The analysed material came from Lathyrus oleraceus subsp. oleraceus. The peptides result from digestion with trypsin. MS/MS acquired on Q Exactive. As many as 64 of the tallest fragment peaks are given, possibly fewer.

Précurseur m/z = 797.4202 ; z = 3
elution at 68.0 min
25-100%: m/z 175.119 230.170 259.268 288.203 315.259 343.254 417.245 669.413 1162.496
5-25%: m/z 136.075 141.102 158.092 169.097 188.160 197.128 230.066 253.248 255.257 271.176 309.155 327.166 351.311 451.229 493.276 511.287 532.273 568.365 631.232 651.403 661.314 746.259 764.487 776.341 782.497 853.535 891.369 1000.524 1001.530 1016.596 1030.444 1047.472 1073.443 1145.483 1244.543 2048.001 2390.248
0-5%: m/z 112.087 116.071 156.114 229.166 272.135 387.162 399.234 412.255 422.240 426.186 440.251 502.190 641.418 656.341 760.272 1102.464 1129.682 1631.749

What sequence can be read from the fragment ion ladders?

The precursor's neutral mass is 2389.239 Da, given m/z 797.4202 and charge 3+.

y fragments, read from the C-terminus, starting with one water and one proton (19.018):
y1 175.119: +156.101 = R
y2 288.203: +113.084 = L/I
y3 417.245: +129.042 = E
y4 532.273: +115.028 = D
y5 661.314: +129.041 = E
y6 776.341: +115.027 = D
y7 891.369: +115.028 = D
y8 1047.472: +156.103 = R
y9 1162.496: +115.024 = possibly D
y? 2048.001: +885.505 = a gap (residues unknown)
MH+ minus the last y ion: 342.25 = L/I with the terminal +229.16

b ions, from the N-terminus, starting at a proton (1.007):
b1 343.254: +342.247 = L/I with the terminal +229.16
b? 568.365: +225.111 = a gap consistent with P + Q
b? 669.413: +101.048 = T
b? 782.497: +113.084 = L/I
b? 853.535: +71.038 = A
b? 1016.596: +163.061 = Y
b? 1129.682: +113.086 = L/I

Between the cleavages of b 1129.682 and y 1162.496, by the precursor mass: 99.08 = V

So far the sequence reads (tmt)-L[225.111 Da]TLAYLV[115.024 Da]RDDEDELR, with masses in place of the unread parts. Leu and Ile weigh the same, so both are written L.

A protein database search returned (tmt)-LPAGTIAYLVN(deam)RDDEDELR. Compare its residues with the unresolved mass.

Gap 225.111 -> PAG (225.111)
Gap 115.024 -> N(deam) (115.027)
Its calculated mass is 2389.233 Da, and the precursor gives 2389.239.

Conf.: 0.95
Matched peaks: imm R-NH3 (112.087); imm Y (136.075); internal PA-CO (141.102); y1-NH3+ (158.092); internal PA (169.097); y1+ (175.119); cleaved tag (230.170); y2-NH3+ (271.176); internal N(deam)R (272.135); y2+ (288.203); a1+ (315.259); internal PAGT (327.166); b1+ (343.254); internal N(deam)RD (387.162); y3-H2O+ (399.234); y3+ (417.245); internal PAGTI (440.251); internal N(deam)RDD (502.190); internal PAGTIA (511.287); y4+ (532.273); b4+ (568.365); a5+ (641.418); b5-H2O+ (651.403); y5+ (661.314); b5+ (669.413); b6-H2O+ (764.487); y6+ (776.341); b6+ (782.497); b7+ (853.535); y7+ (891.369); b8+ (1016.596); y8-NH3+ (1030.444); y8+ (1047.472); b9+ (1129.682); y9+ (1162.496); y10-NH3+ (1244.543); y18+ (2048.001); precursor+ (2390.248)